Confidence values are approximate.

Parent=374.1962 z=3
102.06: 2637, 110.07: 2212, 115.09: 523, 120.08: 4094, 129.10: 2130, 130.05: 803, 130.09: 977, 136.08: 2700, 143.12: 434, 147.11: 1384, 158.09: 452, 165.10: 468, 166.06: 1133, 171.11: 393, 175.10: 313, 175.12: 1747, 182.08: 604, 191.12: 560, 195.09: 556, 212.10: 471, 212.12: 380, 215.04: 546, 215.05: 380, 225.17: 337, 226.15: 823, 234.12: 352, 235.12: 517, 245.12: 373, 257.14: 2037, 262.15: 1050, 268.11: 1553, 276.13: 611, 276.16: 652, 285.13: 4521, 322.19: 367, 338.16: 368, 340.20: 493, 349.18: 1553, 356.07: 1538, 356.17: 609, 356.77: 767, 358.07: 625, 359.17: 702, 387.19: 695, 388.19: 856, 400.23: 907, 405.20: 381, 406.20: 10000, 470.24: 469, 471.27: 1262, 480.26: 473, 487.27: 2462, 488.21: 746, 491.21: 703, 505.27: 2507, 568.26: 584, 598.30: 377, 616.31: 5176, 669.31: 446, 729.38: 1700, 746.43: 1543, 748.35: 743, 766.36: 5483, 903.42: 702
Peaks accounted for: y1 +R 175.12, y2 +S 262.15, y3 +S 349.18, y3++ 175.10, y4 +G 406.20, y5 +V 505.27, b2 +KP 226.15, b3 +N 340.20, b4 +F 487.27, b5 +E 616.31, y1-NH3 158.09, y2-NH3 245.12, y4-H2O 388.19, b3-H2O 322.19, b4-NH3 470.24, b5-H2O 598.30, internal PNF 359.17, internal PNFE 488.21, immonium E 102.06, immonium F 120.08
Top hit: KPNFEVGSSR
ID confidence: 99%
Molecular formula: C48H77N15O16
Mass error: -0.4 ppm
Explained intensity: 44%
Bond coverage: 8 of 9
From protein: Anamorsin (CIAPIN1, Q6FI81)
Protein positions: 163-172
Observed mass: 1119.567 Da
Residues the ladder does not order: K1-P2

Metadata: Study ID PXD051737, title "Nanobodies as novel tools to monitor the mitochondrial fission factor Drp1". This sample is of Homo sapiens origin. Sample details: strain: HEK293; material: cell lysate pull-down (bound fraction); extract: nanotrap immunoprecipitation. Peptides were generated by digestion with trypsin. Note that the instrument was Q Exactive HF. Note that fragments of known charge are reported as if singly charged.